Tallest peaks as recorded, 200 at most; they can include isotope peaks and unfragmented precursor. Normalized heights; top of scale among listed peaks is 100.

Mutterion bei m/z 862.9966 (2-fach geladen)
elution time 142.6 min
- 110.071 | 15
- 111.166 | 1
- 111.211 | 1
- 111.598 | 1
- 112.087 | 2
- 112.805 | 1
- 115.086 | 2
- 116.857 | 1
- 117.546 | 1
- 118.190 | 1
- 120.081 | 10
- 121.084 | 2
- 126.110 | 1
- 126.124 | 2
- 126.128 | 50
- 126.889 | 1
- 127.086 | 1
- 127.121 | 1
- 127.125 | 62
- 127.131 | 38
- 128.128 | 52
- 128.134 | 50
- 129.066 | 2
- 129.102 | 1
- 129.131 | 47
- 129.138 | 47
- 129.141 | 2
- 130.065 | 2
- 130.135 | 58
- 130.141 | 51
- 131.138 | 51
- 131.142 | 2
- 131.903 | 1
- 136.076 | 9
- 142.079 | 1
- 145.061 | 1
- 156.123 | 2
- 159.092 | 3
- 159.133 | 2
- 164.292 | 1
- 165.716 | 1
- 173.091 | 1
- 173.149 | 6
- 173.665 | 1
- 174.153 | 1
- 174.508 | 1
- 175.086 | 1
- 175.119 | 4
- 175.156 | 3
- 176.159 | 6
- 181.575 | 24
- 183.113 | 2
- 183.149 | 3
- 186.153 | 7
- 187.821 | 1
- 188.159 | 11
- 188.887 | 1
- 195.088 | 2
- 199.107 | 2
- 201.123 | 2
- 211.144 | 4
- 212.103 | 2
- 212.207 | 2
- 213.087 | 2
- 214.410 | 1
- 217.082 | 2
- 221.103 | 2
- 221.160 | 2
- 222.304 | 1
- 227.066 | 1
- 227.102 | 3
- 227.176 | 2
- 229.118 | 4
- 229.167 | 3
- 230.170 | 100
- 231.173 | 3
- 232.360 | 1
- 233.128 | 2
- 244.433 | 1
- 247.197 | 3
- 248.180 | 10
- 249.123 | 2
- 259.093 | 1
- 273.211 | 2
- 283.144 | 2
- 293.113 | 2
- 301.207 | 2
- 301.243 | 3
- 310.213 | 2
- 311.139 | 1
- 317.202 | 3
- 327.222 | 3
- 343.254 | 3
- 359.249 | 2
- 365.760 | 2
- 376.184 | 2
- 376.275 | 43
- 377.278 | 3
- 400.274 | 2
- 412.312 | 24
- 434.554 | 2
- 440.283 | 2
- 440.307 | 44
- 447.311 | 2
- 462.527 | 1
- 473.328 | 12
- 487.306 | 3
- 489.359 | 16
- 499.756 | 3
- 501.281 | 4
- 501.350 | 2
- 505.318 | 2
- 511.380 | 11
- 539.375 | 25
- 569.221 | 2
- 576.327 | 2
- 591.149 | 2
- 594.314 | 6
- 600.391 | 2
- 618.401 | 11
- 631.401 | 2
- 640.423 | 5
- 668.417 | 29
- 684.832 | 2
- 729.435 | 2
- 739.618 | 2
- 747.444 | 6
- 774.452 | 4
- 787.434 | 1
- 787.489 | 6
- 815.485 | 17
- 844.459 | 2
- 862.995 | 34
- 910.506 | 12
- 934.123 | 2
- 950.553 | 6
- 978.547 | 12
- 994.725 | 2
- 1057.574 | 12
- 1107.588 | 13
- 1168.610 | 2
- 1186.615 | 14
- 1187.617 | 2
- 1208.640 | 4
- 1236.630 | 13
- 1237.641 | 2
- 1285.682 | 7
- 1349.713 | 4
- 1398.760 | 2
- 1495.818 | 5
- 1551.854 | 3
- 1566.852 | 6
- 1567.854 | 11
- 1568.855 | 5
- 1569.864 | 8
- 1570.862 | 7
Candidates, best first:
1. [TMT6plex]-PLVEFYEEIK[TMT6plex] [0.99]
Modified residues: a TMT 6/10/11-plex tag on the N-terminus and a TMT 6/10/11-plex tag on K10; Elemental formula: C77[13C]8H131N13[15N]2O22; Theoretical neutral mass: 1723.9802 Da; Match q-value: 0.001; Protein's organism: Mus musculus; Observed mass: 1723.979 Da; Order not fixed by the main ion series: none
Peaks accounted for: imm(F) = 120.081; imm(F) iso1 = 121.084; tag reporter = 126.124; tag reporter = 126.128; tag reporter = 127.121; tag reporter = 127.125; tag reporter = 127.131; tag reporter = 128.128; tag reporter = 128.134; tag reporter = 129.131; tag reporter = 129.138; tag reporter = 129.141; tag reporter = 130.135; tag reporter = 130.141; tag reporter = 131.138; tag reporter = 131.142; imm(Y) = 136.076; int VE-CO = 201.123; int VE = 229.118; intact tag = 230.170; intact tag iso1 = 231.173; int EE = 259.093; int FY-CO = 283.144; int YE = 293.113; int FY = 311.139; b1 = 327.222; y1-NH3 = 359.249; int VEF = 376.184; y1 = 376.275; y1 iso1 = 377.278; a2 = 412.312; b2 = 440.307; y2 = 489.359; a3 = 511.380; b3 = 539.375; int EFYE = 569.221; y3-H2O = 600.391; y3 = 618.401; a4 = 640.423; b4 = 668.417; y4-H2O = 729.435; y4 = 747.444; a5 = 787.489; b5 = 815.485; p++ = 862.995; y5 = 910.506; a6 = 950.553; b6 = 978.547; y6 = 1057.574; b7 = 1107.588; y7-H2O = 1168.610; y7 = 1186.615; y7 iso1 = 1187.617; a8 = 1208.640; b8 = 1236.630; b8 iso1 = 1237.641; y8 = 1285.682; b9 = 1349.713; y9 = 1398.760

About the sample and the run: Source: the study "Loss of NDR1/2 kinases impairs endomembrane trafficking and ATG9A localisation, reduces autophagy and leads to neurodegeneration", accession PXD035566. Species: Mus musculus. Sample details: strain: C57BL/6J background; material: hippocampus; time: postnatal day 20; extract: total proteome (phospho-enrichment flow-through), high-pH reversed-phase fraction; tmt mix: 5 control and 5 Ndr1/2 double knockout hippocampi; fraction: high-pH fraction 4. Proteolysis: trypsin. Spectra were acquired by HCD fragmentation; the instrument was Orbitrap Eclipse.